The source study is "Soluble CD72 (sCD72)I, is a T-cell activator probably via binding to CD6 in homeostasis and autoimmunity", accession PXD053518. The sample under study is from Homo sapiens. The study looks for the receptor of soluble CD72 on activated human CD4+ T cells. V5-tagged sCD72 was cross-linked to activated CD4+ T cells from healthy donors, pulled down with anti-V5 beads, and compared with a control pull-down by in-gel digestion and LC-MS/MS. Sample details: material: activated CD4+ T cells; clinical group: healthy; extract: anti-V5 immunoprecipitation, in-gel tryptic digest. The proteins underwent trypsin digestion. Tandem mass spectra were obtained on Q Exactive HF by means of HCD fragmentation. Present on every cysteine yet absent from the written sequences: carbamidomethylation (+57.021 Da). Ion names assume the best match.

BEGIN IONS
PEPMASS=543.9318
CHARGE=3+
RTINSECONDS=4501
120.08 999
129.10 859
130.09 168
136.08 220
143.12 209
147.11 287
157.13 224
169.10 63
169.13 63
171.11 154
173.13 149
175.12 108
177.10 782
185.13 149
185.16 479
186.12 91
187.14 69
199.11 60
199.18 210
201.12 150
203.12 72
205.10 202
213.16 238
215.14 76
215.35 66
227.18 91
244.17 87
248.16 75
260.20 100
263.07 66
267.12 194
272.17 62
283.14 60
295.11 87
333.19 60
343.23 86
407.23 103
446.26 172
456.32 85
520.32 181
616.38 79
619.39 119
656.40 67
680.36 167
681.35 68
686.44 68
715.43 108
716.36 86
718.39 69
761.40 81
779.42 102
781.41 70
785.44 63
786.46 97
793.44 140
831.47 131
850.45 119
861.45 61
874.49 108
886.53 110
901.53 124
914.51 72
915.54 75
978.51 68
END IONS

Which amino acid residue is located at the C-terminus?
Lysine, written K.

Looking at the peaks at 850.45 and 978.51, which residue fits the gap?
Subtraction gives 128.06, which matches the residue mass of glutamine (Q) (128.06).

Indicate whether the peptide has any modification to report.
Yes (oxidation on M3 and oxidation on M12).

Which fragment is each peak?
{"y1 +K": 147.11, "y2 +I": 260.20, "y3 +M(+15.99)": 407.23, "y4 +L": 520.32, "y5 +V": 619.39, "y6 +C": 779.42, "y7 +A": 850.45, "y8 +Q": 978.51, "b2 +GF": 205.10, "y1-H2O": 129.10, "y1-NH3": 130.09, "y3-CH4SO": 343.23, "y4-CH4SO": 456.32, "y7-CH4SO": 786.46, "y8-CH4SO": 914.51, "a2": 177.10, "immonium F": 120.08}

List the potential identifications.
GFM(+15.99)DGKQACVLM(+15.99)IK (confidence 99%)

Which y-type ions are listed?
y1, y2, y3, y4, y5, y6, y7 and y8.

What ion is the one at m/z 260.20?
The annotation at m/z 260.20 is y2, which stands for the last 2 residues (IK), charge 1+.

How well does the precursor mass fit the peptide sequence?
Theoretical m/z 543.9314; mass error +0.7 ppm.

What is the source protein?
Myosin-9 (MYH9, P35579), residues 732 to 745.